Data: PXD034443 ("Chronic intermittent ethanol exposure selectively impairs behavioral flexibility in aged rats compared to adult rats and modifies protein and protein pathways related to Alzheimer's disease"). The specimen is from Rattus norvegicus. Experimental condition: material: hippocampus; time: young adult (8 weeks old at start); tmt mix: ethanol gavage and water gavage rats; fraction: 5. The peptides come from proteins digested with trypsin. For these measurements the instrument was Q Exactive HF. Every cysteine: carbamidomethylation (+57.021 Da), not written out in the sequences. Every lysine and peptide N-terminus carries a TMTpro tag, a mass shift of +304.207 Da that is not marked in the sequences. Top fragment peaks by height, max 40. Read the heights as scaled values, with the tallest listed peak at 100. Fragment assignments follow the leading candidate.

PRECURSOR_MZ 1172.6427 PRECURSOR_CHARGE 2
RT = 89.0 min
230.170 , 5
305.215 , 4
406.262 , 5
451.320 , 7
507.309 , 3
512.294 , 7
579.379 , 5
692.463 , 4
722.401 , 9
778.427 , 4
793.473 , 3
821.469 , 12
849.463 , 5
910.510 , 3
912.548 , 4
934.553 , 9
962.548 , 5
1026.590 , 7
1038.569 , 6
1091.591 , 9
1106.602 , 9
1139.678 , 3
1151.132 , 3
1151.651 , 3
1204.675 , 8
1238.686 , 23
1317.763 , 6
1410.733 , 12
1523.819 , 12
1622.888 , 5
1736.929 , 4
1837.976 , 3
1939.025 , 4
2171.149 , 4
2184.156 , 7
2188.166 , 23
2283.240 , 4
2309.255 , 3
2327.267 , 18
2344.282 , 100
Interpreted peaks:
y4: 512.294
y8: 910.510
y10: 1038.569
y11: 1151.651
y12: 1238.686
y14: 1410.733
y15: 1523.819
y16: 1622.888
y17: 1736.929
y18: 1837.976
y19: 1939.025
b1: 406.262
b2: 507.309
b4: 722.401
b5: 821.469
b6: 934.553
b8: 1106.602
a5: 793.473
precursor: 2344.282
intact tag: 305.215
Peptide call: TTTNVLGDSLGAGIVEHLSR
Reliability: 0.99
Mods: only the fixed ones
Precursor error: -0.4 ppm
Explained intensity: 64%
Protein: Excitatory amino acid transporter 1 (Slc1a3, P24942)
Residues: 480-499
Organism: Rattus norvegicus
Precursor neutral mass: 2343.271 Da
Stretches of unproven order: G7-D8, G11-A12, G13-E16, H17-R20